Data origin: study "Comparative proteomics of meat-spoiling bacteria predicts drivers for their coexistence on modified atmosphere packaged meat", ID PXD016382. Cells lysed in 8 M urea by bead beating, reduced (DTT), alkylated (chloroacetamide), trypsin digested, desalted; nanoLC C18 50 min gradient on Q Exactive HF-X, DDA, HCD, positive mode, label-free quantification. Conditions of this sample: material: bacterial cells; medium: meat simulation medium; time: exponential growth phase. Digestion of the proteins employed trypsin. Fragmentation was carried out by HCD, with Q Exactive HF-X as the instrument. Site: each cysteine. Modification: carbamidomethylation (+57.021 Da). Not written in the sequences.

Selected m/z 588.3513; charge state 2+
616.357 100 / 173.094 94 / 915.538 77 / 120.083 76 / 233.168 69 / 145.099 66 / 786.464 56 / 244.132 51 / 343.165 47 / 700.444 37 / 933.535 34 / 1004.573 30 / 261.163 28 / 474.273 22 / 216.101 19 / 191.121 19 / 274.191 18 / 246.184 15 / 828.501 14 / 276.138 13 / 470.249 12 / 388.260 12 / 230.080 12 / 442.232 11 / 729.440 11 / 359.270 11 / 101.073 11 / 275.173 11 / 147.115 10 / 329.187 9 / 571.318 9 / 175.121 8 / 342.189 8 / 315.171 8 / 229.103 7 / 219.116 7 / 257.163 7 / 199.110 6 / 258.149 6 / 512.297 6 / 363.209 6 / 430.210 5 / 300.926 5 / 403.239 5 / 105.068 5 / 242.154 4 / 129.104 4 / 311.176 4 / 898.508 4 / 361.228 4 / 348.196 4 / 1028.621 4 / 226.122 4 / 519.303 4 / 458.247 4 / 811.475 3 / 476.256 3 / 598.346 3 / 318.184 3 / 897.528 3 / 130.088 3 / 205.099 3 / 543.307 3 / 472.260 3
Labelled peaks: 101.07 is imm Q; 120.08 is imm F; 175.12 is y1; 233.17 is a2; 257.16 is y2-NH3; 261.16 is b2; 274.19 is y2; 311.18 is internal LSQ-H2O; 329.19 is internal LSQ; 348.20 is b3; 403.24 is y3; 458.25 is b4-H2O; 474.27 is y4; 476.26 is b4; 700.44 is y6; 811.48 is y7-NH3; 828.50 is y7; 897.53 is y8-H2O; 898.51 is y8-NH3; 915.54 is y8; 1028.62 is y9
Proposed peptide: FLSQIIAEVR (0.99)
Formula: C54H90N14O15
Calculated monoisotopic mass: 1174.6710 Da
Precursor mass error: +14.5 ppm
Explained intensity: 35%
Measured neutral mass: 1174.688 Da
Order not fixed by the main ion series: none
Another precursor seems to contribute: TAAFGLPMLQK (2+), giving 147.12 is y1; 173.09 is b2; 244.13 is b3; 275.17 is y2; 388.26 is y3; 519.30 is y4; 616.36 is y5; 729.44 is y6; 786.46 is y7; 933.54 is y8; 1004.57 is y9